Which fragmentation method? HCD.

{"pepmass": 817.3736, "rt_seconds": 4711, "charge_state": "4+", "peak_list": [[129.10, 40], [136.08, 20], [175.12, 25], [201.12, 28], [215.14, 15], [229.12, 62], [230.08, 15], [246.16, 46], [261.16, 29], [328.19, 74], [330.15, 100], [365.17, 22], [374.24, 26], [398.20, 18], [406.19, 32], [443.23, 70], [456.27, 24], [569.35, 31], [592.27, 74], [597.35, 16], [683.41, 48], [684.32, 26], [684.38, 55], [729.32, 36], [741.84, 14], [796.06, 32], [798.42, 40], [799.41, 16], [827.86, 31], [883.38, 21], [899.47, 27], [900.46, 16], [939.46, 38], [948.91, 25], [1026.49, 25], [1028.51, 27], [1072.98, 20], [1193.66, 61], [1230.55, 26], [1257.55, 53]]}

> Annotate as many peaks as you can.
175.12 is y1 | 406.19 is y3 | 592.27 is y4 | 729.32 is y5 | 365.17 is y5²⁺ | 939.46 is y7 | 1026.49 is y8 | 684.32 is y11²⁺ | 741.84 is y12²⁺ | 827.86 is y14²⁺ | 948.91 is y16²⁺ | 456.27 is b3 | 569.35 is b4 | 684.38 is b5 | 798.42 is b6 | 899.47 is b7 | 1028.51 is b8 | 883.38 is y15-NH3²⁺ | 201.12 is int. LD-CO | 229.12 is int. LD | 230.08 is int. DN

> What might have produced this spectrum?
RLWLDNTENDLNQGDDHGFSPLHWAC[Carbamidomethyl]R, probability 0.99

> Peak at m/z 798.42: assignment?
m/z 798.42 is due to b6, that is, the first 6 residues (RLWLDN), charge 1+.

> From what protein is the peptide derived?
Scaffold protein ILK (ILK, Q13418), residues 17 to 43.

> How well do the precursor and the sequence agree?
The theoretical m/z is 817.3760, which gives an error of -2.9 ppm.